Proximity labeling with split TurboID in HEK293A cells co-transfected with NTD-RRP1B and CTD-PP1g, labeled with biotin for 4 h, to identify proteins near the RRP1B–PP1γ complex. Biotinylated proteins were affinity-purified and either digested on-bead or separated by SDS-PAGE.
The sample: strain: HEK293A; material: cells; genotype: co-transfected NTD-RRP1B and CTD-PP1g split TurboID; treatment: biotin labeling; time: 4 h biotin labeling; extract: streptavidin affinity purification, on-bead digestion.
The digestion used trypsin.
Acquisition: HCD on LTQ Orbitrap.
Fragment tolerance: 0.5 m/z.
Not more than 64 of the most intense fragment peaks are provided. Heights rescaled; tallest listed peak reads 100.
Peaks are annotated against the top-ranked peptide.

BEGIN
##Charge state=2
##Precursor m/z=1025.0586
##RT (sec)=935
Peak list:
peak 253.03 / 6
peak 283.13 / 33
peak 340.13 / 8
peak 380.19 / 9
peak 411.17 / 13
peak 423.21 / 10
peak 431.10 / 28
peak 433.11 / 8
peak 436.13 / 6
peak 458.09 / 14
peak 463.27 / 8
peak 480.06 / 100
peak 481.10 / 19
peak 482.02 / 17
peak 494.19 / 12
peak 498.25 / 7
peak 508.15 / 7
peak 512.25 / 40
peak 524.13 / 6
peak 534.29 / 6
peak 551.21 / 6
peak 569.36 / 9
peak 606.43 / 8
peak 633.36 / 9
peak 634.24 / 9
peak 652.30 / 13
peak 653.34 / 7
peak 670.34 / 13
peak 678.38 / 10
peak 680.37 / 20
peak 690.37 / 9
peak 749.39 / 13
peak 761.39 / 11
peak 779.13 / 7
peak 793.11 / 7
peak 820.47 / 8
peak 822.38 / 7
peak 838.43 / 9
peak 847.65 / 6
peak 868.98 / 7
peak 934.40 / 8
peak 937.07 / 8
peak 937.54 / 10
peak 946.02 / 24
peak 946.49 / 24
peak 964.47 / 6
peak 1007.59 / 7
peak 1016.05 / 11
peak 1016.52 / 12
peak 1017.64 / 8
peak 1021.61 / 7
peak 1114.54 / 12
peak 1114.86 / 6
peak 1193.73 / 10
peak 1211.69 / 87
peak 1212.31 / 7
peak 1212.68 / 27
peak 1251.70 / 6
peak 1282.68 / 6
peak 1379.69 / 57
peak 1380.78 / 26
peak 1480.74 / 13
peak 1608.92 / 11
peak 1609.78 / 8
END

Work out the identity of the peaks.
b6-H2O = 480.06 | y13 = 1211.69 | y15 = 1379.69 | y15 13C = 1380.78 | y21(2+) = 946.02 | b9-H2O = 749.39 | b8-H2O = 652.30 | y16 = 1480.74 | b8 = 670.34 | y12 = 1114.54 | y18 = 1608.92 | p-H2O(2+) = 1016.05 | y8 = 761.39 | y13-H2O = 1193.73 | b5-H2O = 423.21 | b7 = 569.36 | b10 = 838.43 | y6 = 633.36 | y15(2+) = 690.37 | y4 = 463.27 | y13(2+) = 606.43 | b10-H2O = 820.47 | y21-H2O(2+) = 937.07 | y18 13C = 1609.78 | y19(2+) = 868.98 | b6 = 498.25 | b7-H2O = 551.21 | y5 = 534.29 | y14 = 1282.68

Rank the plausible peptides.
GTPGKGATPAPPGKAGAVASQTK (99%)

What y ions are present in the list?
y4, y5, y6, y8, y12, y13, y14, y15, y16, y18, y19 and y21.